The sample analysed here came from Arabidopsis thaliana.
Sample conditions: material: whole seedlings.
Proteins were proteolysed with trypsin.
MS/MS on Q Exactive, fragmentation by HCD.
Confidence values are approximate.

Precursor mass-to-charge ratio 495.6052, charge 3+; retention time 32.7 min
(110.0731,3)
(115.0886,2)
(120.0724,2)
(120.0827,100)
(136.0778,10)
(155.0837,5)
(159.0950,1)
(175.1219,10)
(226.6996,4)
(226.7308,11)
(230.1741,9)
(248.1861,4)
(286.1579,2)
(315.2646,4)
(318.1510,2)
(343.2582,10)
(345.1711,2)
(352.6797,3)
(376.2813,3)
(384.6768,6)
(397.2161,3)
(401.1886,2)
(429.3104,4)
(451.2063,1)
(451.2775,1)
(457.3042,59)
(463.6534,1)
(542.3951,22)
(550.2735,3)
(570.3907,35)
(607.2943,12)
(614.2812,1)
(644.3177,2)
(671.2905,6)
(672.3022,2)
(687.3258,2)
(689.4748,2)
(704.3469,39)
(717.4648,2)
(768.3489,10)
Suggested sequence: (tmt)-LNLFPGYM(ox)ER
Assignment confidence: near certain
Other candidates: n/a
Elemental formula: C65[13C]4H106N15[15N]O18S; Explained intensity: 90%; Bond coverage: 8 of 9; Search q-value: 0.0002; Order not shown by the fragments: M8-E9
Identified fragments: immonium F at 120.0827, immonium Y at 136.0778, int PG at 155.0837, y(1)+ at 175.1219, whole tag at 230.1741, y(2)-H2O+ at 286.1579, a(1)+ at 315.2646, int PGY at 318.1510, b(1)+ at 343.2582, y(6)-CH4SO++ at 352.6797, y(6)++ at 384.6768, a(2)+ at 429.3104, y(3)+ at 451.2063, b(2)+ at 457.3042, a(3)+ at 542.3951, y(4)-CH4SO+ at 550.2735, b(3)+ at 570.3907, y(5)-CH4SO+ at 607.2943, y(4)+ at 614.2812, y(5)+ at 671.2905, y(5)+ isotope at 672.3022, a(4)+ at 689.4748, y(6)-CH4SO+ at 704.3469, b(4)+ at 717.4648, y(6)+ at 768.3489